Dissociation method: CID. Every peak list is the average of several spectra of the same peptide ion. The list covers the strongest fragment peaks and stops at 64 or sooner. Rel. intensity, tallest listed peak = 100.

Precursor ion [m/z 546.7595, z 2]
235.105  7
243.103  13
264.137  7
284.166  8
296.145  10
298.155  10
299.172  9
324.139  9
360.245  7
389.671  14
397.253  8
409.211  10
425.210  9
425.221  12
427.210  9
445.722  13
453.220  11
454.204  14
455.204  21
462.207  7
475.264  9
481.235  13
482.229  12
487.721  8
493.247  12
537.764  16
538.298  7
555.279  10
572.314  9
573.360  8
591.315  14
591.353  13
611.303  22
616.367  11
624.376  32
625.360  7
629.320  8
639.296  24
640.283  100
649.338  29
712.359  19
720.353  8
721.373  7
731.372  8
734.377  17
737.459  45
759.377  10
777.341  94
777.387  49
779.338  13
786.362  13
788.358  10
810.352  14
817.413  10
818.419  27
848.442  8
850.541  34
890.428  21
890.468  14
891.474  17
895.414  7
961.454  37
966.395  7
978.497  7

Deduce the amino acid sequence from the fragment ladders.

Precursor: m/z 546.7595; charge: 2+; neutral mass: 1091.504 Da.

y series from the C-terminal end, starting value H2O + H+ (19.018):
y? 454.204: +435.186 = a stretch of undetermined residues
y? 640.283: +186.079 = W
y? 777.341: +137.058 = H
y? 890.428: +113.087 = L/I
y? 961.454: +71.026 = A
Spacing between the final y ion and MH+: 131.06 = M

The b series goes from the N-terminus, and its starting value is a proton (1.007):
b? 453.220: +452.213 = a stretch of undetermined residues
b? 639.296: +186.076 = W
b? 786.362: +147.066 = F
From the last b ion up to MH+ less water: 288.14 = a stretch of undetermined residues

Result: MALHWF[gap 288.14], incomplete where a mass is shown. Read L as L or I.

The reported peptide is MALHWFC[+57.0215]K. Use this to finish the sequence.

The gap of 288.14 is C[+57.0215]K, calculated 288.126.
Peptide mass: 1091.504 Da (calculated).

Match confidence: 0.99
Fragment assignments: b3-H2O+ 298.155 | a4+ 425.221 | y6++ 445.722 | b4+ 453.220 | y3+ 454.204 | y7++ 481.235 | a5+ 611.303 | b5+ 639.296 | y4+ 640.283 | y5+ 777.341 | b6+ 786.362 | y6+ 890.428 | y7+ 961.454